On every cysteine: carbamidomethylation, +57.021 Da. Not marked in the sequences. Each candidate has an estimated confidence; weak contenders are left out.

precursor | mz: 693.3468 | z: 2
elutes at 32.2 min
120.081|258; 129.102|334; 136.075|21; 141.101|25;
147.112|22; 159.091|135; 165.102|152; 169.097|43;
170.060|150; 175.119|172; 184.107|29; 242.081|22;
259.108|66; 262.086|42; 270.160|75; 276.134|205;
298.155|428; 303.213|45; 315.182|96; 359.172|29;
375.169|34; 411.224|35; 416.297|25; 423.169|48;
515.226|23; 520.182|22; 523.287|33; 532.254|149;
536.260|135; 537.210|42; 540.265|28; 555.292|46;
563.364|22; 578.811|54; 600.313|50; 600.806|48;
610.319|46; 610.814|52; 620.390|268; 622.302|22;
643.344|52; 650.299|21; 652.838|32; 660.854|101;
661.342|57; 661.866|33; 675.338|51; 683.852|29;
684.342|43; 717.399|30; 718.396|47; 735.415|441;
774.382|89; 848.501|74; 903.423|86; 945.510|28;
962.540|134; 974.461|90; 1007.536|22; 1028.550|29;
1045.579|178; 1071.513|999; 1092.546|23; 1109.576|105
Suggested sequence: WKPAELEPMER
Estimated confidence: confident
Also possible: -
Calculated mass: 1384.6809 Da; Share of listed intensity explained: 40%; Measured neutral mass: 1384.679 Da; Residues the ladder does not order: L6-E7, P8-E10
Peaks accounted for: immonium W at 159.091, y1+ at 175.119, b2-NH3+ at 298.155, b2+ at 315.182, int PAEL at 411.224, y4-NH3+ at 515.226, y4+ at 532.254, y9++ at 536.260, int PAELE at 540.265, y10++ at 600.313, p-H2O++ at 684.342, y6+ at 774.382, y7+ at 903.423, y8+ at 974.461, y9+ at 1071.513

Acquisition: Conditions of this sample: run type: standard. The method of fragmentation was HCD. Material: synthetic peptides.